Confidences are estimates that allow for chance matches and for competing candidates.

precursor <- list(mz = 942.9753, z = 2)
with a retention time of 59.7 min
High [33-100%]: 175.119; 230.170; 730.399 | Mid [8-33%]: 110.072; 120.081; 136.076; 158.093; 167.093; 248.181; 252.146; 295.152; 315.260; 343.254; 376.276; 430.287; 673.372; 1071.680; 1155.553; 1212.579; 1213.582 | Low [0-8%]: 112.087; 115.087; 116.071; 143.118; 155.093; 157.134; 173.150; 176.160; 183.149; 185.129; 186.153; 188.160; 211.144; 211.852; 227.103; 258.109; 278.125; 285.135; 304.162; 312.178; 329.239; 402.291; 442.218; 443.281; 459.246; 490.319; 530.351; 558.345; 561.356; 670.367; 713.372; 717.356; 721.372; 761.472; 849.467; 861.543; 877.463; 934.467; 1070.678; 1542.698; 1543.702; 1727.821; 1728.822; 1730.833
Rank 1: [TMT6plex]-LSQDGFYDGLTFHR
Match probability: 99%
Other possibilities: none close
Modifications: a TMT 6/10/11-plex tag on the N-terminus
Molecular formula: C83[13C]4H126N21[15N]O25
Calculated mass: 1883.9369 Da
Precursor mass error: -0.5 ppm
Share of listed intensity explained: 68%
Backbone bonds with an ion: 11 of 13
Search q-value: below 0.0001
From protein: Peptidyl-prolyl cis-trans isomerase (rot, P29820)
Position in protein: 32-45
Species: Synechococcus elongatus
Measured neutral mass: 1883.936 Da
Order taken from the database: Y7-D8, L10-T11
What each peak is:
- cleaved tag, 230.170
- b5, 730.399
- y1, 175.119
- Imm-H, 110.072
- b4, 673.372
- b1, 343.254
- a1, 315.260
- b9 isotope, 1213.582
- b9, 1212.579
- Imm-Y, 136.076
- b8, 1155.553
- Imm-F, 120.081
- b2, 430.287
- y2-17, 295.152
- y1-17, 158.093
- b6, 877.463
- a6, 849.467
- y2, 312.178
- b3, 558.345
- internal FH, 285.135
- Imm-R-17, 112.087
- b5-17, 713.372
- y3, 459.246
- parent-17^2+, 934.467
- y13, 1542.698
- a3, 530.351
- a2, 402.291
- y3-17, 442.218

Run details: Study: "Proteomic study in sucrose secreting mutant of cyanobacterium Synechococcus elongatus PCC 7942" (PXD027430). Organism(s): Synechococcus elongatus PCC 7942 = FACHB-805. Protein pellets digested with trypsin in ammonium bicarbonate/trifluoroethanol after TCEP/iodoacetamide; C18 StageTip cleanup; TMT labelling, pooled, SepPak cleanup; nanoLC C18 125 min gradient; Q Exactive HF-X, top-10 HCD. Experimental condition: strain: PCC 7942. The peptides come from proteins digested with trypsin.